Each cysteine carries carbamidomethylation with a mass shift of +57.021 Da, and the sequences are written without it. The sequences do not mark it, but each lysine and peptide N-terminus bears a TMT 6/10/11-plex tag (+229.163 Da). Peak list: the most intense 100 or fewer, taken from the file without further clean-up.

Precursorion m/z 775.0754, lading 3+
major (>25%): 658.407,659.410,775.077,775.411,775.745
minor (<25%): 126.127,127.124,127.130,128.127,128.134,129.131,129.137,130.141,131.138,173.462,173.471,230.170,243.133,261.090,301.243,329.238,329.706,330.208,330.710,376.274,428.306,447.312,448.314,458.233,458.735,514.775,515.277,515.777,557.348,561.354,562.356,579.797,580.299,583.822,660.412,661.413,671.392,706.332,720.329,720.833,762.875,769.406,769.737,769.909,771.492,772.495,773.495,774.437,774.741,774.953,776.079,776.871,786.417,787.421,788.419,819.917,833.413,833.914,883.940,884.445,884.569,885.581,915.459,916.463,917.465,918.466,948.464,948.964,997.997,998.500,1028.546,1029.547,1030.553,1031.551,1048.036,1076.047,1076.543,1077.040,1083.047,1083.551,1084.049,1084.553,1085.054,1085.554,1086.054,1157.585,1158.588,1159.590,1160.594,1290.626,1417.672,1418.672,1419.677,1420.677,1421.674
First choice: VVENDELEMEIIPNAK with a sodium ion in place of a proton (+21.982 Da) (unlocalised) [fairly high]
Protein match: UTP--glucose-1-phosphate uridylyltransferase (CTHT_0053750, G0SBJ0) | Residues: 431-446
Matched peaks: tag reporter 126.127, tag reporter 127.124, tag reporter 127.130, tag reporter 128.127, tag reporter 128.134, tag reporter 129.131, tag reporter 129.137, tag reporter 130.141, tag reporter 131.138, intact tag 230.170, int(EL) 243.133, int(EM) 261.090, a1 301.243, b1 329.238, y4^2+ 329.706, y4^2+ isotope 330.208, y4^2+ 2nd isotope 330.710, y1 376.274, b2 428.306, y2 447.312, y2 isotope 448.314, b3 557.348, y3 561.354, y3 isotope 562.356, y8^2+ 583.822, y4 658.407, y4 isotope 659.410, y4 2nd isotope 660.412, y4 3rd isotope 661.413, b4 671.392, y11^2+ 769.406, y11^2+ isotope 769.909, y5 771.492, prec^3+ 775.077, prec^3+ isotope 775.411, prec^3+ 2nd isotope 775.745, prec^3+ 3rd isotope 776.079, b5 786.417, b5 isotope 787.421, b5 2nd isotope 788.419, y13^2+ 883.940, y13^2+ isotope 884.445, y6 884.569, y6 isotope 885.581, b6 915.459, b6 isotope 916.463, b6 2nd isotope 917.465, b6 3rd isotope 918.466, y14^2+ 948.464, y14^2+ isotope 948.964, y15^2+ 997.997, y15^2+ isotope 998.500, b7 1028.546, b7 isotope 1029.547, b7 2nd isotope 1030.553, b7 3rd isotope 1031.551, b8 1157.585

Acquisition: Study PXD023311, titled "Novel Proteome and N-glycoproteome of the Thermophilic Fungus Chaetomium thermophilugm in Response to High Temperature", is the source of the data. The sample originates from Thermochaetoides thermophila. The sample: strain: CGMCC 3.17990; material: mycelium; medium: CCM medium; time: 3 days growth; temperature: 30, 50 and 55 °C mixed in one TMT set; fraction: 6. Proteins were cut into peptides with trypsin. Spectra were recorded on Q Exactive Plus using HCD fragmentation.